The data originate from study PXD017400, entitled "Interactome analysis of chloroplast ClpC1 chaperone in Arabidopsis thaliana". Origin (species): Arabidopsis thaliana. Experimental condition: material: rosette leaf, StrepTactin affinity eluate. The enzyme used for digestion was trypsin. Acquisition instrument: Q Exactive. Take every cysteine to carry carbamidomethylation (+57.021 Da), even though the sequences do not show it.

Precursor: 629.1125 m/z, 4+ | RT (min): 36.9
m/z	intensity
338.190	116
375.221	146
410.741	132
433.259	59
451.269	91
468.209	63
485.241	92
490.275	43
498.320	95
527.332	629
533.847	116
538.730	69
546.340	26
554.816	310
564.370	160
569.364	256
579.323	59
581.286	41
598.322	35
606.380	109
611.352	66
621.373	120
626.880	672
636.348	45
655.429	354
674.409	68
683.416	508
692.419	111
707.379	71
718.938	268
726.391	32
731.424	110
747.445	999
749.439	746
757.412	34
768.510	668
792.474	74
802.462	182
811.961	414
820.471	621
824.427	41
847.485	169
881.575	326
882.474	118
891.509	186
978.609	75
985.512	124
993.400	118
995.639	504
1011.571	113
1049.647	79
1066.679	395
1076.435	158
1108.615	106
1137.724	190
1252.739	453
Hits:
1) VHTLIGAGAAEGAIDAANILKPALAR [98%]
Mods: none | Formula: C111H189N33O33 | Calculated mass: 2512.4126 Da | Backbone bonds with an ion: 17 of 25 | Precursor neutral mass: 2512.421 Da | Order taken from the database: V1-T3, I5-G6, N18-I19, P22-R26
What each peak is:
mz,ion
527.332,y_5
655.429,y_6 +K
768.510,y_7 +L
995.639,y_9 +NI
498.320,y_9^2
1066.679,y_10 +A
533.847,y_10^2
1137.724,y_11 +A
569.364,y_11^2
1252.739,y_12 +D
626.880,y_12^2
683.416,y_13^2 +I
718.938,y_14^2 +A
747.445,y_15^2 +G
811.961,y_16^2 +E
847.485,y_17^2 +A
338.190,b_3 +VHT
451.269,b_4 +L
621.373,b_6 +IG
692.419,b_7 +A
749.439,b_8 +G
375.221,b_8^2
820.471,b_9 +A
410.741,b_9^2
891.509,b_10 +A
978.609,y_9-17
1049.647,y_10-17
433.259,b_4-18
546.340,b_5-18
674.409,b_7-18
731.424,b_8-18
802.462,b_9-18
792.474,a_9